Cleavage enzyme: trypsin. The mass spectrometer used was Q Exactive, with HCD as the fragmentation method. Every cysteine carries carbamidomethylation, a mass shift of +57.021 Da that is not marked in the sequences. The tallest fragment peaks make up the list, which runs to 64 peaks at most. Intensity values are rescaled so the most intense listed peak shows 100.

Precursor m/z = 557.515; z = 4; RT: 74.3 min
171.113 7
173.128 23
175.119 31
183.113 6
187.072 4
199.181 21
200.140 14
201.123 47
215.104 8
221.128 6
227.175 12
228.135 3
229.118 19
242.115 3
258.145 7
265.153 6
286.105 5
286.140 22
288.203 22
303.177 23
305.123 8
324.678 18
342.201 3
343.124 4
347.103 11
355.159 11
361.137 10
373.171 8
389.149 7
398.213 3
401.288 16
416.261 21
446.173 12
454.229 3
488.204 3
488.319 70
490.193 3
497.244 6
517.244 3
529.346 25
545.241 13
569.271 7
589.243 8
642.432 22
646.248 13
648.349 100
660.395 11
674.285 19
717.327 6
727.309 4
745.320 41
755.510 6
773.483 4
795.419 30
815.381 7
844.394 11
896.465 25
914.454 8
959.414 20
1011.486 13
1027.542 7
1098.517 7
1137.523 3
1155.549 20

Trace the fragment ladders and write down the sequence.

In neutral form, the 4+ precursor at m/z 557.515 has a mass of 2226.031 Da.

The y ions, taken from the C-terminus, build up from water plus a proton (19.018):
y1 175.119: +156.101 = R
y2 288.203: +113.084 = L/I
y3 401.288: +113.085 = L/I
y4 488.319: +87.031 = S
y5 648.349: +160.030 = C(+57.02)
y6 795.419: +147.070 = F
y7 896.465: +101.046 = T
y8 1011.486: +115.021 = D
y9 1098.517: +87.031 = S
y10 1155.549: +57.032 = G
How far from the last y ion to MH+? 1071.49 = a gap that this step does not resolve

From a start of one proton (1.007), the b ions read from the N-terminal end:
b? 286.140: +285.133 = a gap, perhaps E + R, or V + W
b? 446.173: +160.033 = C(+57.02)
b? 545.241: +99.068 = V
b? 674.285: +129.044 = E
b? 745.320: +71.035 = A
b? 844.394: +99.074 = V
b? 959.414: +115.020 = D

Between the cleavages of b 959.414 and y 1155.549, by the precursor mass: 113.08 = L/I

These steps get as far as (285.133 Da)CVEAVDLGSDTFCSLLR, leaving the gaps open. Each L may be isoleucine.

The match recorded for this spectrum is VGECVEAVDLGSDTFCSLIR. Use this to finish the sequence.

The gap of 285.133 is VGE, calculated 285.132.
The peptide's calculated mass is 2226.030 Da.

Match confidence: 0.99
Peak identities: internal-AV (171.113) | internal-SL-CO (173.128) | y1 (175.119) | internal-SL-H2O (183.113) | internal-GE (187.072) | internal-LI-CO (199.181) | internal-SL (201.123) | internal-VD (215.104) | internal-LI (227.175) | internal-VE (229.118) | a3 (258.145) | b3 (286.140) | y2 (288.203) | y5++ (324.678) | internal-GEC (347.103) | internal-GSDT (361.137) | internal-DLGS (373.171) | internal-ECV (389.149) | y6++ (398.213) | y3 (401.288) | b4 (446.173) | y4 (488.319) | y8-H2O++ (497.244) | a5 (517.244) | b5 (545.241) | y10-H2O++ (569.271) | y5 (648.349) | b6 (674.285) | a7 (717.327) | b7-H2O (727.309) | b7 (745.320) | y6 (795.419) | b8 (844.394) | y7 (896.465) | b9 (959.414) | y8 (1011.486) | y9 (1098.517) | y10 (1155.549)